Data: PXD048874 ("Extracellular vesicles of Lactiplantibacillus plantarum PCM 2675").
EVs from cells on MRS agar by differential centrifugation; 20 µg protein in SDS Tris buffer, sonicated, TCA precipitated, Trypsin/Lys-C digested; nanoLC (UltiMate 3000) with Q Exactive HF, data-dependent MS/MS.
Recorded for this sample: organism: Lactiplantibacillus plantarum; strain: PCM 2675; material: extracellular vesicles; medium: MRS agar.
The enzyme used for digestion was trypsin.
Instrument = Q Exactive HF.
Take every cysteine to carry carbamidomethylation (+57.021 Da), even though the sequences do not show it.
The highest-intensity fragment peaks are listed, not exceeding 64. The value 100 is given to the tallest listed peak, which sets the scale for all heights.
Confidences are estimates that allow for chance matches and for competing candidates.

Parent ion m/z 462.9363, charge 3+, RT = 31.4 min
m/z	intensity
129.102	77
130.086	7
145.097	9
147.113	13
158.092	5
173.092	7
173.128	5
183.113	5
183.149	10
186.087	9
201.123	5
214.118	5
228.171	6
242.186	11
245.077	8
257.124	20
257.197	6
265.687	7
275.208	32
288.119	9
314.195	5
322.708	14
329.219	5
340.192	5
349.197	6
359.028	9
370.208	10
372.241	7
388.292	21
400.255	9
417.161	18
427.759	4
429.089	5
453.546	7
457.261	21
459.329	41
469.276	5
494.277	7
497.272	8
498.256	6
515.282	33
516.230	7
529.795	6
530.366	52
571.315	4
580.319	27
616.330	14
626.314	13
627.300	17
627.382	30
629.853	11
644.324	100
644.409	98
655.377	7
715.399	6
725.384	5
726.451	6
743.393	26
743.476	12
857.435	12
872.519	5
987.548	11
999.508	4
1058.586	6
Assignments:
mz,ion
147.113,y1
275.208,y2
388.292,y3
459.329,y4
530.366,y5
265.687,y5(2+)
644.409,y6
322.708,y6(2+)
743.476,y7
372.241,y7(2+)
872.519,y8
987.548,y9
494.277,y9(2+)
1058.586,y10
529.795,y10(2+)
580.319,y11(2+)
629.853,y12(2+)
228.171,b2
329.219,b3
400.255,b4
515.282,b5
644.324,b6
743.393,b7
857.435,b8
999.508,b10
129.102,y1-H2O
130.086,y1-NH3
257.197,y2-H2O
627.382,y6-NH3
314.195,y6-NH3(2+)
726.451,y7-NH3
427.759,y8-H2O(2+)
571.315,y11-H2O(2+)
497.272,b5-H2O
498.256,b5-NH3
626.314,b6-H2O
627.300,b6-NH3
725.384,b7-H2O
616.330,a6
715.399,a7
457.261,parent-NH3(3+)
145.097,internal TA-CO
158.092,internal NA-CO
173.092,internal TA
173.128,internal VT-CO
183.113,internal VT-H2O
186.087,internal NA
201.123,internal VT
214.118,internal VN
242.186,internal IK
245.077,internal DE
257.124,internal NAA
288.119,internal TAD
370.208,internal NAAI
417.161,internal TADE
Interpretation: KVTADEVNAAIKK (near certain)
PTMs: none
Theoretical neutral mass: 1385.7878 Da
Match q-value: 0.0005
Stretches of unproven order: none